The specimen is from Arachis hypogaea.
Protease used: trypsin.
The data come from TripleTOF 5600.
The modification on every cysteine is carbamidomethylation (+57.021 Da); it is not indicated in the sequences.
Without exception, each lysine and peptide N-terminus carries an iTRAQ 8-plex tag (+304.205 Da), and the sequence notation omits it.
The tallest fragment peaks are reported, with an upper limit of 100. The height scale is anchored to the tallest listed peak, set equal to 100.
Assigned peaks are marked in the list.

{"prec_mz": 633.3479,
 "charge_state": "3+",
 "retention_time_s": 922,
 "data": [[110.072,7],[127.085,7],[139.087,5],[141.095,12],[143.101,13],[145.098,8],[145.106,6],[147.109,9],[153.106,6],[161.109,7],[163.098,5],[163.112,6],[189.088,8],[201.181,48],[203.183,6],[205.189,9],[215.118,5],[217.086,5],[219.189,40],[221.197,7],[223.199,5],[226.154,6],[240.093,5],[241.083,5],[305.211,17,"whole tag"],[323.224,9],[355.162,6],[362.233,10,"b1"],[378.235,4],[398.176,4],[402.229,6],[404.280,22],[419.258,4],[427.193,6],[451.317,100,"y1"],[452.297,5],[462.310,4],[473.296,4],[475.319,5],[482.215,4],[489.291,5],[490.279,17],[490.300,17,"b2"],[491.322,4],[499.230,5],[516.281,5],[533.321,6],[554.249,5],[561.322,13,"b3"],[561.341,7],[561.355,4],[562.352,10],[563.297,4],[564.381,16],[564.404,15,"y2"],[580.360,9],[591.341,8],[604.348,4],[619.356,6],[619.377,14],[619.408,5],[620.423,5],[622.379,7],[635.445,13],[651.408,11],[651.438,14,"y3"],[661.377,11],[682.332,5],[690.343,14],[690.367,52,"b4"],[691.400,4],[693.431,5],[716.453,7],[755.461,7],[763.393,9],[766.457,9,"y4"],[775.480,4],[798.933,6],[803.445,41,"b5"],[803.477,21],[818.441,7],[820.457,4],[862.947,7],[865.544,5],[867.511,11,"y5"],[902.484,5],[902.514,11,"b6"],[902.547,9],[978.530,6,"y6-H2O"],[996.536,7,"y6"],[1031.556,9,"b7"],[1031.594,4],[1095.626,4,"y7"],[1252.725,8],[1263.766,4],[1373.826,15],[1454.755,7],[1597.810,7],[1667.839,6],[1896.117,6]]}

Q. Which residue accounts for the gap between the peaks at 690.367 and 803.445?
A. For a gap of 113.078, the match is leucine or isoleucine (L/I), with residue mass 113.084.

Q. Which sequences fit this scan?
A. GQAELVETDSLK (confidence 0.99)

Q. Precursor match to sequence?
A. The error is -21.0 ppm, given a calculated m/z of 633.3612.